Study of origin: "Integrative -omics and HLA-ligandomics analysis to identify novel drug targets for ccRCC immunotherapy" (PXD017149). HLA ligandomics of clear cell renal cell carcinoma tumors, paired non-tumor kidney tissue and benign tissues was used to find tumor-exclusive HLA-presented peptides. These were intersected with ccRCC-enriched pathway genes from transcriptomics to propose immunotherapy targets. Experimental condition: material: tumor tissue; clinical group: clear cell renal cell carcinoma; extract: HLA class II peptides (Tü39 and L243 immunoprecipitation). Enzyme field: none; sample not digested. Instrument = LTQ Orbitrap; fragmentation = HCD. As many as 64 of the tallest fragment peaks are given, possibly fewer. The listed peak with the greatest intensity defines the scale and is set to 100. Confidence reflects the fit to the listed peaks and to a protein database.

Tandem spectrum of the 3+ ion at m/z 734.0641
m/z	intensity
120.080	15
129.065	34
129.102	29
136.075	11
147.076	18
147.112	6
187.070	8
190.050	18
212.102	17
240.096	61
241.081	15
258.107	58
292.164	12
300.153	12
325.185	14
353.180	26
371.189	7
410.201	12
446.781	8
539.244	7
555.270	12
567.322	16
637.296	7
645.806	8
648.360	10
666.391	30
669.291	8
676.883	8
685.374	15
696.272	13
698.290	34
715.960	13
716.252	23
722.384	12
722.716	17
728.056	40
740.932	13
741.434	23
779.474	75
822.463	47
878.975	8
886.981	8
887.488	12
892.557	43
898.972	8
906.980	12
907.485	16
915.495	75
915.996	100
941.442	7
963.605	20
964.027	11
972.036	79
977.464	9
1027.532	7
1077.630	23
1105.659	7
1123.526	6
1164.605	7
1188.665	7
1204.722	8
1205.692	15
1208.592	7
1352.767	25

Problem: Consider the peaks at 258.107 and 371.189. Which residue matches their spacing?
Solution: A residue mass of 113.084, that of leucine or isoleucine (L/I), matches the observed gap of 113.082.

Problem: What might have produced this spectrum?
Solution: EQLGEYKFQNALLVRYTK - 0.99

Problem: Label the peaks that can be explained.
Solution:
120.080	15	Imm-F
129.065	34	?
129.102	29	y1-H2O+
136.075	11	Imm-Y
147.076	18	?
147.112	6	y1+
187.070	8	int GE
190.050	18	?
212.102	17	?
240.096	61	b2-H2O+
241.081	15	b2-NH3+
258.107	58	b2+
292.164	12	int YK
300.153	12	int LGE
325.185	14	y5-NH3++
353.180	26	b3-H2O+
371.189	7	b3+
410.201	12	b4-H2O+
446.781	8	y7++
539.244	7	b5-H2O+
555.270	12	?
567.322	16	y4+
637.296	7	?
645.806	8	b11-H2O++
648.360	10	y16+++
666.391	30	y5+
669.291	8	?
676.883	8	y11++
685.374	15	?
696.272	13	?
698.290	34	?
715.960	13	?
716.252	23	?
722.384	12	?
722.716	17	?
728.056	40	prec-H2O+++
740.932	13	y12++
741.434	23	?
779.474	75	y6+
822.463	47	y13++
878.975	8	?
886.981	8	y14++
887.488	12	y14++ iso1
892.557	43	y7+
898.972	8	?
906.980	12	y15-NH3++
907.485	16	y15-NH3++ iso1
915.495	75	y15++
915.996	100	y15++ iso1
941.442	7	?
963.605	20	?
964.027	11	?
972.036	79	y16++
977.464	9	b8-H2O+
1027.532	7	b17++
1077.630	23	y9+
1105.659	7	?
1123.526	6	b9+
1164.605	7	?
1188.665	7	y10-NH3+
1204.722	8	?
1205.692	15	y10+
1208.592	7	?
1352.767	25	y11+